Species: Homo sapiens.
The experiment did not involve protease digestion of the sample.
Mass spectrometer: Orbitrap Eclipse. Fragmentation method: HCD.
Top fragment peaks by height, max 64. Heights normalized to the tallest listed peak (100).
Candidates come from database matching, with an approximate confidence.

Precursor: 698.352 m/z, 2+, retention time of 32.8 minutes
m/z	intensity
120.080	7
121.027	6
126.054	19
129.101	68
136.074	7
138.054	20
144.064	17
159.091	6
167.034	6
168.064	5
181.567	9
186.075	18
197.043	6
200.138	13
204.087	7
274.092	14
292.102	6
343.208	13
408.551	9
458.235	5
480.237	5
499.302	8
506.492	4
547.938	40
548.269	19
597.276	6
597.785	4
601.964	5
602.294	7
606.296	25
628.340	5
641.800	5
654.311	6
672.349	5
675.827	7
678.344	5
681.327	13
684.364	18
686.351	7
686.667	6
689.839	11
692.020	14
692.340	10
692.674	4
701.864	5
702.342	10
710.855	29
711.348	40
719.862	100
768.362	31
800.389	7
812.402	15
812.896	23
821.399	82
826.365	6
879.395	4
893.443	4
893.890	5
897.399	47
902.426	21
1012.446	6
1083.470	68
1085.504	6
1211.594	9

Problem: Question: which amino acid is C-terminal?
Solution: Alanine (A).

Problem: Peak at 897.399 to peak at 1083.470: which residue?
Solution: The match is tryptophan (W): gap 186.071, residue mass 186.079.

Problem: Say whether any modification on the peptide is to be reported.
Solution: No modification to report.

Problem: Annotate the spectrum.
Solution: 136.074 Y immonium, 159.091 W immonium, 499.302 b4, 597.276 y10-18(2+), 597.785 y10-17(2+), 606.296 y10(2+), 628.340 b5, 641.800 y11(2+), 681.327 y6, 689.839 precursor-17(2+), 768.362 y7, 879.395 y8-18, 897.399 y8, 1083.470 y9, 1211.594 y10

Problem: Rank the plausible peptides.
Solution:
1) LAKWESGYNTRA - 99%

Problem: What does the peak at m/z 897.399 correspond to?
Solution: The ion observed at m/z 897.399 is y8. It represents the last 8 residues (ESGYNTRA), charge 1+.